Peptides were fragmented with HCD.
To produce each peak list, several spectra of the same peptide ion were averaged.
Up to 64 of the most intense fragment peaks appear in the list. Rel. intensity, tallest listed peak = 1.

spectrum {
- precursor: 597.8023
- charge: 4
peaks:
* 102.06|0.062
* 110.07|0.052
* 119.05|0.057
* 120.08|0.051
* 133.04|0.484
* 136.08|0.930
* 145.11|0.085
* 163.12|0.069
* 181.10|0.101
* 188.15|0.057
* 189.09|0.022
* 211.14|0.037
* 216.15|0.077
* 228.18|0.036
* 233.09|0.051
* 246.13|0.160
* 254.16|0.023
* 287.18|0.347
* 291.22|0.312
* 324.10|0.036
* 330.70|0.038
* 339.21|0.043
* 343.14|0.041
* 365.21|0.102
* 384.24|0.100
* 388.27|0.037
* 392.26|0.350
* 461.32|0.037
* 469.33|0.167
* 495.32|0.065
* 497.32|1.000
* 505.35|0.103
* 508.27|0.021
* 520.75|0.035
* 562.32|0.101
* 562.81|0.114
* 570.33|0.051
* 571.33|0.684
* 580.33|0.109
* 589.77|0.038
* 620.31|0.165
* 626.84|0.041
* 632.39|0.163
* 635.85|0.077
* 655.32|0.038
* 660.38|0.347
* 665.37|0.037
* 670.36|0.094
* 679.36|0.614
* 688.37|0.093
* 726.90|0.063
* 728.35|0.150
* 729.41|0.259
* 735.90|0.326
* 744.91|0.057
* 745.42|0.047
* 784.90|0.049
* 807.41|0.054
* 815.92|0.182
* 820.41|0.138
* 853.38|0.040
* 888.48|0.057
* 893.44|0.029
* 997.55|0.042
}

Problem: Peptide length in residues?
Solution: Residues: 18.

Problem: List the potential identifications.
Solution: [iTRAQ4plex]-AAPLYC[Carbamidomethyl]LSEPRGS[Phospho]QELTK[iTRAQ4plex], 0.95

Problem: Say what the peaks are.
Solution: 102.06 is immonium E; 133.04 is immonium C(cam); 136.08 is immonium Y; 145.11 is intact tag; 188.15 is a1; 211.14 is internal PL; 216.15 is b1; 254.16 is internal PR; 287.18 is b2; 291.22 is y1; 324.10 is internal YC[Carbamidomethyl]; 384.24 is b3; 392.26 is y2; 469.33 is a4; 497.32 is b4; 505.35 is y3; 571.33 is y9-H3PO4++; 620.31 is y9++; 632.39 is a5; 635.85 is y10-H3PO4++; 660.38 is b5; 679.36 is y11-H3PO4++; 728.35 is y11++; 735.90 is y12-H3PO4++; 745.42 is y5-NH3; 784.90 is y12++; 815.92 is y13-H3PO4++; 820.41 is b6; 888.48 is y7-H3PO4; 893.44 is b15-H3PO4++